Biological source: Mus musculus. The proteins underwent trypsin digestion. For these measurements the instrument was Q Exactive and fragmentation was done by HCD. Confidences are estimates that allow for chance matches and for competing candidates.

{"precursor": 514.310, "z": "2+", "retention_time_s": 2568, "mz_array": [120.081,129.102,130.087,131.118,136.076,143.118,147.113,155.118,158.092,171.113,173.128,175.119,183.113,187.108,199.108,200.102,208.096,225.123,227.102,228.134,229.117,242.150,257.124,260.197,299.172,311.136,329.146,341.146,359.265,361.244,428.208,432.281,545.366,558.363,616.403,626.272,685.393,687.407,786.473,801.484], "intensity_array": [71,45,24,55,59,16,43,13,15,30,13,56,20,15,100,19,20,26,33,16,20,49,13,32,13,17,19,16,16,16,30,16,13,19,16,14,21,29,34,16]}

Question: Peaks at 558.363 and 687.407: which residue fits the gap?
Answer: Peak-to-peak difference 129.044; matches glutamate (E), residue mass 129.043.

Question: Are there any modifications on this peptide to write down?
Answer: Nope.

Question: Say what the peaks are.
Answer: 147.113: y1, 260.197: y2, 359.265: y3, 558.363: y5, 687.407: y6, 786.473: y7, 242.150: b2, 129.102: y1-H2O, 130.087: y1-NH3, 225.123: b2-NH3, 299.172: internal-AQV, 311.136: internal-EAQ-H2O, 329.146: internal-EAQ

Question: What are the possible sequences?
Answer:
1) LQVEAQVLK, almost certain

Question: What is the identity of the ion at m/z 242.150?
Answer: That's b2 at m/z 242.150, in other words the first 2 residues (LQ), charge 1+.